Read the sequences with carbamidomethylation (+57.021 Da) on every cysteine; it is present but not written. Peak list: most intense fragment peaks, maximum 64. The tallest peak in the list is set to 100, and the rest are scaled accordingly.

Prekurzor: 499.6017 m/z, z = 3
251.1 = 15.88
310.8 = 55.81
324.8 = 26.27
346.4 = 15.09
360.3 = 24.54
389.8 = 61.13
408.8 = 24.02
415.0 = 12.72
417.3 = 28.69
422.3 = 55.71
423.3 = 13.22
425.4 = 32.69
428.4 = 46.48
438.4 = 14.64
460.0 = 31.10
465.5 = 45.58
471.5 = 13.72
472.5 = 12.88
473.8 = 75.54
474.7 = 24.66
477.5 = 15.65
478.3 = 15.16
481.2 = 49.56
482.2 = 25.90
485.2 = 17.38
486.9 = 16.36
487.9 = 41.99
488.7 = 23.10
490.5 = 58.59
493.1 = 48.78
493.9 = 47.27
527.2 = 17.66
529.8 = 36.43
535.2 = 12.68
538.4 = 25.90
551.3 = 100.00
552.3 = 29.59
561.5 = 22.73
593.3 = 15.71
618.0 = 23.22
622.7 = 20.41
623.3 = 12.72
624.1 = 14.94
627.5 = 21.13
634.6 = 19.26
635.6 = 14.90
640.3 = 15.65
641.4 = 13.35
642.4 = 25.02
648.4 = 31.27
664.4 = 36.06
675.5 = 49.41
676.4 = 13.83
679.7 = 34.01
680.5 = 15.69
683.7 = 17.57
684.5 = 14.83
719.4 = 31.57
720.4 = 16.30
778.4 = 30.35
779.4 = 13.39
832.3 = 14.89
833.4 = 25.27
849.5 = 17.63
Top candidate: LVHNALANLESMGK (near certain)
Calculated monoisotopic mass: 1495.7817 Da
Precursor mass error: +1.0 ppm
Intensity explained: 38%
Bond coverage: 6 of 13
Residues the ladder does not order: L1-A5, S11-K14
Ion assignments:
m/z 551.3: y5
m/z 473.8: b9^2
m/z 389.8: y7^2
m/z 422.3: y4
m/z 664.4: y6
m/z 425.4: y8^2
m/z 719.4: b7
m/z 648.4: b6
m/z 778.4: y7
m/z 552.3: y5 iso1
m/z 417.3: b8^2
m/z 324.8: b6^2
m/z 538.4: b10^2
m/z 833.4: b8
m/z 360.3: b7^2
m/z 849.5: y8
m/z 720.4: b7 iso1
m/z 779.4: y7 iso1
m/z 423.3: y4 iso1
m/z 535.2: b5

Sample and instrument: The sample: run type: standard; material: synthetic tryptic peptide pool. Instrument: Orbitrap Fusion ETD; fragmentation: CID. The fragment scans are low resolution (about ±0.5 m/z). Origin: chemical peptide synthesis.